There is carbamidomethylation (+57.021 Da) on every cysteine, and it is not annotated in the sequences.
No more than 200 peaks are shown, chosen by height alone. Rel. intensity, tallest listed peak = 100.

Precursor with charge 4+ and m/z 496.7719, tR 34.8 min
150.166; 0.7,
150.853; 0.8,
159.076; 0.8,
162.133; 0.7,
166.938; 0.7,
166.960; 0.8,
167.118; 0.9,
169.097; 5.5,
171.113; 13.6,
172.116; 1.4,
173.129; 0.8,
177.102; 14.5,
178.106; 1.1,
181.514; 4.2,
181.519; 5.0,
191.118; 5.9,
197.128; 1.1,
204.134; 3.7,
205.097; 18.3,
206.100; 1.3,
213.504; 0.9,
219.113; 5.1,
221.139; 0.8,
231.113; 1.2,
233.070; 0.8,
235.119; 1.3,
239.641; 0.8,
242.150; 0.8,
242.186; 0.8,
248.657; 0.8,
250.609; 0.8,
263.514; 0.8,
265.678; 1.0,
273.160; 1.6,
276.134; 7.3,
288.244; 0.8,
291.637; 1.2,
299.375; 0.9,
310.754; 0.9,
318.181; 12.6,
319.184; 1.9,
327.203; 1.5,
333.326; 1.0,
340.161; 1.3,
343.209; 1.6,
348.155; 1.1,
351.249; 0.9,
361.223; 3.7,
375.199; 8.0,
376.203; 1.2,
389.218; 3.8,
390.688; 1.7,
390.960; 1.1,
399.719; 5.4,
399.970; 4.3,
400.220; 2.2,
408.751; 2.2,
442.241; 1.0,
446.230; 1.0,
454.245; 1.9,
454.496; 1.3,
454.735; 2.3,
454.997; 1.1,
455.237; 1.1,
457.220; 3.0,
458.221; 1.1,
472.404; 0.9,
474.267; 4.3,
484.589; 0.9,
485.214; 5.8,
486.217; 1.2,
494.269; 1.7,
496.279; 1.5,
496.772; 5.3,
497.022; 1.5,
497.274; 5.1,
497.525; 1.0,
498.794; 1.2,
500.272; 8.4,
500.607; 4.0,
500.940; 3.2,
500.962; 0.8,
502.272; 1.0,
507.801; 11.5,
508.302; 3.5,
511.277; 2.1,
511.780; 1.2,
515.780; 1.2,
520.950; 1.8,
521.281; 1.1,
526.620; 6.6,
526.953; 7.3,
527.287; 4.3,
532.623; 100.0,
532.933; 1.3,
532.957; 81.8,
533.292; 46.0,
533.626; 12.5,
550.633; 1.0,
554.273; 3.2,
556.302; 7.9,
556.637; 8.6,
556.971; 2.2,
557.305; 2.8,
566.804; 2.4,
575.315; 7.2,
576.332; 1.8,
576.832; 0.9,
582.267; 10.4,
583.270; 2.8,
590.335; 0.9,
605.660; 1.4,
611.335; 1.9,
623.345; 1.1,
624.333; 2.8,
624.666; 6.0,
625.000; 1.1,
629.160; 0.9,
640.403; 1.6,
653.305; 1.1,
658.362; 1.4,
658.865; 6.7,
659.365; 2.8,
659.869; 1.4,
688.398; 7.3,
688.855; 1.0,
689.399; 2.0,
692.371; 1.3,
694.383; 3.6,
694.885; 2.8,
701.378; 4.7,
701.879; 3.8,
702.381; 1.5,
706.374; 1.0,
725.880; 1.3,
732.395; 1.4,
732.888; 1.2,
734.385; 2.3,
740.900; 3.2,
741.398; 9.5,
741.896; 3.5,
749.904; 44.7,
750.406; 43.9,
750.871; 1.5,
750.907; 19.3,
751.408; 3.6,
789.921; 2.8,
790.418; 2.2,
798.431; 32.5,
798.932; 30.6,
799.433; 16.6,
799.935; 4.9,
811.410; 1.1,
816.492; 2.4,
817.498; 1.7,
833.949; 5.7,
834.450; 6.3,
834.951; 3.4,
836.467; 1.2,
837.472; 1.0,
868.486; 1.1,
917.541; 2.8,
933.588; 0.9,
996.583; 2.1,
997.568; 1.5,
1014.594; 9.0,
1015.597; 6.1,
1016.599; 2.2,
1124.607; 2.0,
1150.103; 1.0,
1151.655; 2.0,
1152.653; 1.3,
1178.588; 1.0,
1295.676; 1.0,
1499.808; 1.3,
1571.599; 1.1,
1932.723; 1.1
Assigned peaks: {"204.13": "y2", "375.20": "y4", "474.27": "y5", "575.32": "y6", "688.40": "y7", "816.49": "y8", "408.75": "y8++", "917.54": "y9", "1014.59": "y10", "507.80": "y10++", "1151.66": "y11", "576.33": "y11++", "701.38": "y13++", "749.90": "y14++", "500.27": "y14+++", "798.43": "y15++", "532.62": "y15+++", "454.25": "y17++++", "624.33": "y18+++", "171.11": "b2", "318.18": "b3", "389.22": "b4", "833.95": "b16++", "556.30": "b16+++", "996.58": "y10-H2O", "997.57": "y10-NH3", "498.79": "y10-H2O++", "692.37": "y13-H2O++", "740.90": "y14-H2O++", "741.40": "y14-NH3++", "789.92": "y15-NH3++", "361.22": "a4", "496.77": "p++++", "169.10": "internal AP", "177.10": "internal GF-CO", "191.12": "internal FA-CO", "205.10": "internal GF", "219.11": "internal FA", "235.12": "internal HP", "242.19": "internal KL", "276.13": "internal GFA", "327.20": "internal PTK", "348.16": "internal PSY", "485.21": "internal PSYH", "582.27": "internal PPSYH", "640.40": "internal PTKLTV", "172.12": "b2 M+1", "178.11": "internal GF-CO M+1", "206.10": "internal GF M+1", "319.18": "b3 M+1", "376.20": "y4 M+1", "454.50": "y17++++ M+1", "486.22": "internal PSYH M+1", "497.02": "p++++ M+1", "500.61": "y14+++ M+1", "500.94": "y14+++ M+2", "508.30": "y10++ M+1", "532.96": "y15+++ M+1", "533.29": "y15+++ M+2", "533.63": "y15+++ M+3", "556.64": "b16+++ M+1", "556.97": "b16+++ M+2", "557.31": "b16+++ M+3", "576.83": "y11++ M+1", "583.27": "internal PPSYH M+1", "624.67": "y18+++ M+1", "625.00": "y18+++ M+2", "689.40": "y7 M+1", "701.88": "y13++ M+1", "702.38": "y13++ M+2", "741.90": "y14-NH3++ M+1", "750.41": "y14++ M+1", "750.91": "y14++ M+2", "751.41": "y14++ M+3", "790.42": "y15-NH3++ M+1", "798.93": "y15++ M+1", "799.43": "y15++ M+2", "799.94": "y15++ M+3", "817.50": "y8 M+1", "834.45": "b16++ M+1", "834.95": "b16++ M+2", "1015.60": "y10 M+1", "1016.60": "y10 M+2", "1152.65": "y11 M+1"}
Sequence: LGFAPPSYHPTKLTVGNGK
Est. probability: 0.99
Source protein: Intraflagellar transport protein 57 (IFT57, Q2XQY7); Organism: Chlamydomonas reinhardtii

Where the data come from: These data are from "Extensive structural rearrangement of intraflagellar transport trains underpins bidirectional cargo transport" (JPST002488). Source species: Chlamydomonas reinhardtii. Conditions of this sample: strain: CC-4422 (dhc1b-3, mt+); genotype: dhc1b-3 temperature-sensitive dynein-2 heavy chain mutant; material: cilia; treatment: 34 °C for 10 hours, in situ DSSO cross-linking; medium: Tris-acetate-phosphate (TAP); extract: DSSO cross-linked peptides, size exclusion chromatography fraction; fraction: SEC C4. enzyme=trypsin. The instrument was Orbitrap Eclipse.